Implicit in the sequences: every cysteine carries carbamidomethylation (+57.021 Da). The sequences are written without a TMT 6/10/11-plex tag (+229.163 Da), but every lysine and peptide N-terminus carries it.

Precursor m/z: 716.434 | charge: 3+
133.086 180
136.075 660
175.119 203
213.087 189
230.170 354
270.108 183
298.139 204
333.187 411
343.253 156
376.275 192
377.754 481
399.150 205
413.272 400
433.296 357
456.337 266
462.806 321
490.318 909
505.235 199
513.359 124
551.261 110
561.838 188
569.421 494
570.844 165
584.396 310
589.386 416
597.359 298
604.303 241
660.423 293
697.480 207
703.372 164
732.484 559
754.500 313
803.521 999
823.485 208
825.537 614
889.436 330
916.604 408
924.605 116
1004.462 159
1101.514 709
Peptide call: ALVALGAVDTALYAVGGK [0.98]
Calculated monoisotopic mass: 2146.2767 Da
Matched intensity: 38%
Bonds covered: 12 of 17
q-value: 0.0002
Residues whose order the peaks leave open: A1-V3, D9-L12
Fragment ions:
133.086 180 unassigned
136.075 660 Imm-Y
175.119 203 unassigned
213.087 189 unassigned
230.170 354 cleaved tag
270.108 183 unassigned
298.139 204 unassigned
333.187 411 unassigned
343.253 156 unassigned
376.275 192 y_1
377.754 481 unassigned
399.150 205 unassigned
413.272 400 unassigned
433.296 357 y_2
456.337 266 unassigned
462.806 321 unassigned
490.318 909 y_3
505.235 199 unassigned
513.359 124 b_3
551.261 110 unassigned
561.838 188 unassigned
569.421 494 unassigned
570.844 165 unassigned
584.396 310 b_4
589.386 416 y_4
597.359 298 unassigned
604.303 241 unassigned
660.423 293 y_5
697.480 207 b_5
703.372 164 unassigned
732.484 559 unassigned
754.500 313 b_6
803.521 999 unassigned
823.485 208 y_6
825.537 614 b_7
889.436 330 unassigned
916.604 408 unassigned
924.605 116 b_8
1004.462 159 unassigned
1101.514 709 unassigned

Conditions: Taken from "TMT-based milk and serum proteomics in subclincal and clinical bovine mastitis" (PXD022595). Sample species: Bos taurus. The sample: material: serum. The proteins were cleaved with trypsin. Spectra were acquired on Q Exactive.